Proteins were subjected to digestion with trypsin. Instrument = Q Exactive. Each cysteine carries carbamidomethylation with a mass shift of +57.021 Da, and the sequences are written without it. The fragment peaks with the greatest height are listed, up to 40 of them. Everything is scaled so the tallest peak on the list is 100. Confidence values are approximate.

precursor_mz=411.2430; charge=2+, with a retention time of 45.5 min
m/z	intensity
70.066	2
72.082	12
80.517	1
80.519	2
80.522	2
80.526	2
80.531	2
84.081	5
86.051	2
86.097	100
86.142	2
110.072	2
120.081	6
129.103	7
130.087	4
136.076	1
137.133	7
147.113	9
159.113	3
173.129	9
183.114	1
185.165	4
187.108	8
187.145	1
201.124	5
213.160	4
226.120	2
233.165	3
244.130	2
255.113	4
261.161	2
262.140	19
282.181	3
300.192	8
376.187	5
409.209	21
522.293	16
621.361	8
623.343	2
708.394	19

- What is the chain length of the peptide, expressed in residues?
  It contains 7 residues.

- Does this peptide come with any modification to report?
  No, nothing to report.

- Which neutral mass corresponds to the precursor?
  Using (m/z − 1.00728) × 2, the mass is 820.471 Da.

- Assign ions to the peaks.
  {"147.113": "y1", "262.140": "y2", "409.209": "y3", "522.293": "y4", "621.361": "y5", "708.394": "y6", "201.124": "b2", "300.192": "b3", "129.103": "y1-H2O", "130.087": "y1-NH3", "244.130": "y2-H2O", "183.114": "b2-H2O", "282.181": "b3-H2O", "173.129": "a2", "159.113": "internal-SV-CO", "185.165": "internal-VL-CO", "187.108": "internal-SV", "213.160": "internal-VL", "233.165": "internal-LF-CO", "261.161": "internal-LF", "376.187": "internal-LFD", "72.082": "imm(V)", "84.081": "imm(K-NH3)", "86.097": "imm(L/I)", "120.081": "imm(F)"}

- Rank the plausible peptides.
  ISVLFDK
Probability: 0.99
Alternative assignments: none